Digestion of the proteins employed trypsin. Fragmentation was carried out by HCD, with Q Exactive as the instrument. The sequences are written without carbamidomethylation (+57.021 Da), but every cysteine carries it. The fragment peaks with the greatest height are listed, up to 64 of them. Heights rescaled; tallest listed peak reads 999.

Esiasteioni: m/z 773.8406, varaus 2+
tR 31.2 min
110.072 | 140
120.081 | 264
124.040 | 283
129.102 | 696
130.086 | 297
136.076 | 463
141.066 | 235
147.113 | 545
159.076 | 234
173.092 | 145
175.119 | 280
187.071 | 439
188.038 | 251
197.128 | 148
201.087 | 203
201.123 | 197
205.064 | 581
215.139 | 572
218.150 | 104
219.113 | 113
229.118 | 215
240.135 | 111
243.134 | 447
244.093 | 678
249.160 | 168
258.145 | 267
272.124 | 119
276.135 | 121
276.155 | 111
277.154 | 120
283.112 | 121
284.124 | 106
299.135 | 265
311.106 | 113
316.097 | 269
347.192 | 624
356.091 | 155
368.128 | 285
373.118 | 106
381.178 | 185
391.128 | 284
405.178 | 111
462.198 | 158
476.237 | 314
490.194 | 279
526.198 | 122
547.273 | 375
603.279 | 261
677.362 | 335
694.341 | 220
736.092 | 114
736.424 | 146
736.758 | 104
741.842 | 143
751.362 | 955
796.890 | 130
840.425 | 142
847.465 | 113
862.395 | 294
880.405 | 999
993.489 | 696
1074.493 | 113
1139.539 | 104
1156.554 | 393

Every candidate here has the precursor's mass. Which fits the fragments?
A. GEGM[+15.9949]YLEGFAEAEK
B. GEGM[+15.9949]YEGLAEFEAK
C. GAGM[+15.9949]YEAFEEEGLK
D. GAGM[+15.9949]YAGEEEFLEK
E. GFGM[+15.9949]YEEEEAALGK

Choice A, GEGM[+15.9949]YLEGFAEAEK.

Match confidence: very high
Marked peaks:
120.081,imm. F
129.102,y(1)-H2O
130.086,y(1)-NH3
136.076,imm. Y
147.113,y(1)
159.076,a(2)
173.092,internal-AE-CO
187.071,b(2)
201.087,internal-AE
205.064,internal-GM[+15.9949]
215.139,internal-LE-CO
219.113,internal-FA
243.134,internal-LE
244.093,b(3)
249.160,internal-YL-CO
258.145,y(2)-H2O
272.124,internal-AEA
276.135,internal-GFA
276.155,y(2)
277.154,internal-YL
283.112,internal-M[+15.9949]Y-CO
311.106,internal-M[+15.9949]Y
347.192,y(3)
368.128,internal-GM[+15.9949]Y
373.118,b(4)-H2O
391.128,b(4)
405.178,internal-EGFA
476.237,y(4)
490.194,b(5)-CH4SO
547.273,y(5)
603.279,b(6)-CH4SO
694.341,y(6)
741.842,p-CH4SO^2
751.362,y(7)
862.395,y(8)-H2O
880.405,y(8)
993.489,y(9)
1156.554,y(10)